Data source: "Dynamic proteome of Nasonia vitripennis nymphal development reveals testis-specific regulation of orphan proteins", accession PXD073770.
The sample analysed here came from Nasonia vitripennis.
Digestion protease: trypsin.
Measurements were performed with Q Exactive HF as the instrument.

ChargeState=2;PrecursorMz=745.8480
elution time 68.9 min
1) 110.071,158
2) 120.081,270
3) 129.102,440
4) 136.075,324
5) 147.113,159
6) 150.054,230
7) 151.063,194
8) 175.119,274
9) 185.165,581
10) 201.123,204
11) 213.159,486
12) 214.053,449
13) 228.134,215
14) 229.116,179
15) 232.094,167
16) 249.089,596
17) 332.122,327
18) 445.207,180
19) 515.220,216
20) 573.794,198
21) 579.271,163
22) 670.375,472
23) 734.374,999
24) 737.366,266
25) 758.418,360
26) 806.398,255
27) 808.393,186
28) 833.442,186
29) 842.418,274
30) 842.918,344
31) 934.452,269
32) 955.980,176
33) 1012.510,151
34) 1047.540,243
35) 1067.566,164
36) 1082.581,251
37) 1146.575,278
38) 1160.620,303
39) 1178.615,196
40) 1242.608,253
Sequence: TM[Oxidation]FDFVPTEM[Oxidation]IK
Certainty: 90%
Chemical formula: C67H103N13O21S2
Calculated monoisotopic mass: 1489.6833 Da
Precursor mass error: -1.2 ppm
Explained intensity: 31%
Bonds covered: 4 of 11
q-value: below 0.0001
Measured neutral mass: 1489.681 Da
Interpreted peaks: 147.113 is y1 +K, 734.374 is y6, 833.442 is y7 +V, 1242.608 is y10 +FDF, 249.089 is b2 +TM[Oxidation], 129.102 is y1-H2O, 670.375 is y6-CH4SO, 1178.615 is y10-CH4SO, 120.081 is imm F